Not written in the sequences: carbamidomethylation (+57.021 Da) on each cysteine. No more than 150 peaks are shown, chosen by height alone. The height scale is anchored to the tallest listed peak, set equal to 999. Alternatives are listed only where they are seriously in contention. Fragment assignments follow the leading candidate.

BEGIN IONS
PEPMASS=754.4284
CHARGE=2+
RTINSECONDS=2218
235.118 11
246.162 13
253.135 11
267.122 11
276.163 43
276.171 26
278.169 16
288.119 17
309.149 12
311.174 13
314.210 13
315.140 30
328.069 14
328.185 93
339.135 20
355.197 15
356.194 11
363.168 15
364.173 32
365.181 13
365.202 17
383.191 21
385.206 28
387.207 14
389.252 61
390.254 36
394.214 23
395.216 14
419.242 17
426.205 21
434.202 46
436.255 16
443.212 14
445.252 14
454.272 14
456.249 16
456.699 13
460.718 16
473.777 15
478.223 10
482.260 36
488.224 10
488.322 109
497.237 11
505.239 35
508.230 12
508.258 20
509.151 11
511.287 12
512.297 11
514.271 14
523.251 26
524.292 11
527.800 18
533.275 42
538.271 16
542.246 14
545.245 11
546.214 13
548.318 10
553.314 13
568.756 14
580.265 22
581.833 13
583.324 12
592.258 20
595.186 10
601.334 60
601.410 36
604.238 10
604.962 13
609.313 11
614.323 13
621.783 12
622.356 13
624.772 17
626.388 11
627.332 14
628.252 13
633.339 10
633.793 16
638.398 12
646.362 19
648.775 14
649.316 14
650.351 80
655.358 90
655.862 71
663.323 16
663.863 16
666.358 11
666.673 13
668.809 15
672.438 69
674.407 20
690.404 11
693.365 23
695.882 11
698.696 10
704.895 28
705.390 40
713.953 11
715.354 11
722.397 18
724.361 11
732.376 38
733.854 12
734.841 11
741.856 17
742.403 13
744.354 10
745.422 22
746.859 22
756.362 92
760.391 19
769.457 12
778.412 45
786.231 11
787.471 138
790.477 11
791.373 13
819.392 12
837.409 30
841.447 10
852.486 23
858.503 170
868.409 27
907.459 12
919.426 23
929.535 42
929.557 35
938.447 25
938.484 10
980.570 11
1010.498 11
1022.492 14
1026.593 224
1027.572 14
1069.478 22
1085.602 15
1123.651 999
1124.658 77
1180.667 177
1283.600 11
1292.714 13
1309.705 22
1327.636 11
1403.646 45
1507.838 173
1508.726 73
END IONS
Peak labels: 276.163 y2, 389.252 y3, 488.322 y4, 601.410 y5, 672.438 y6, 787.471 y7, 858.503 y8, 929.535 y9, 1026.593 y10, 1123.651 y11, 1180.667 y12, 1309.705 y13, 655.358 y13++, 704.895 y14++, 328.185 b3, 385.206 b4, 482.260 b5, 650.351 b7, 907.459 b10, 769.457 y7-H2O, 553.314 y11-H2O++, 581.833 y12-H2O++, 646.362 y13-H2O++, 695.882 y14-H2O++, 622.356 a7, 745.422 p-H2O++, 1507.838 p, 314.210 int. VLT, 383.191 int. VEGP, 523.251 int. PPAADA, 655.862 y13++ isotope, 1124.658 y11 isotope
Assignment: VVEGPPAADAIVLTR - secure, 99%
PTMs: none; Theoretical neutral mass: 1506.8406 Da; Mass error: +1.1 ppm; Matched intensity: 58%; Backbone bonds with an ion: 13 of 14; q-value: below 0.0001; From protein: beta-N-acetylhexosaminidase (CCNA_00456, A0A0H3C3S4); Position in protein: 83-97; Species: Caulobacter vibrioides; Order taken from the database: T14-R15

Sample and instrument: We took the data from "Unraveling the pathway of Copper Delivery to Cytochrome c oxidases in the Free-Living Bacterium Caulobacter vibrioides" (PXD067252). Organism: Caulobacter vibrioides NA1000. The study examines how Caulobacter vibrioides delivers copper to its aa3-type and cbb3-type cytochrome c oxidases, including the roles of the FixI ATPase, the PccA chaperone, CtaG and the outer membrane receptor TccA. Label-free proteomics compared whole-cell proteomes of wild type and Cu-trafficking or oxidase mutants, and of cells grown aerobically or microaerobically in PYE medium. Conditions of this sample: strain: NA1000; material: whole cells. The protein sample was treated with trypsin for digestion. Instrument of acquisition: timsTOF Pro.